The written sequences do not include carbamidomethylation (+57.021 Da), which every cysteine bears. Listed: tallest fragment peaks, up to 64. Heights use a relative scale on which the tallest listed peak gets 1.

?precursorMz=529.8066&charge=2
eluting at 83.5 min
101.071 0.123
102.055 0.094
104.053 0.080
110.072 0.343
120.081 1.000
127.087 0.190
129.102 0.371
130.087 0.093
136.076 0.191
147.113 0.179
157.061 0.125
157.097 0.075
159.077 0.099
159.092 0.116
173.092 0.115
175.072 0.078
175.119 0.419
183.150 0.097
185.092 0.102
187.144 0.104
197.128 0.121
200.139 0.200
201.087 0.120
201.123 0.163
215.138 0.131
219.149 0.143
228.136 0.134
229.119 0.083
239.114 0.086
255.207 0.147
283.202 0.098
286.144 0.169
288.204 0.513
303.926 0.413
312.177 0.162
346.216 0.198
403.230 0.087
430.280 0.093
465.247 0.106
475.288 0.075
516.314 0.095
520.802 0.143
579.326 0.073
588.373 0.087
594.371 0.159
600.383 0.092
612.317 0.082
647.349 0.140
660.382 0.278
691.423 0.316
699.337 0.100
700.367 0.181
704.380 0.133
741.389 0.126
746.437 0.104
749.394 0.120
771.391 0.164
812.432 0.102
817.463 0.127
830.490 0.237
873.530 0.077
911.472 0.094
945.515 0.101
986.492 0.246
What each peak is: y1 (175.119), y4 (430.280), y6 (660.382), y8 (830.490), y9 (945.515), b2 (229.119), b3 (286.144), a2 (201.123), precursor-H2O^2+ (520.802), M immonium (104.053)
Best hit: LDGLMVVGVR
Probability correct: 99%
Mods: none
Calculated mass: 1057.5954 Da
Error: +3.1 ppm
Intensity explained: 17%
Cleavages seen: 6 of 9
Stretches of unproven order: M5-V6, V7-V9

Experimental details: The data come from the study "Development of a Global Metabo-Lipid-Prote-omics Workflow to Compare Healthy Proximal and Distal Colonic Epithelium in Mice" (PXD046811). Sample organism: Mus musculus. Digestion enzyme: trypsin. Instrument: Q Exactive HF-X, HCD.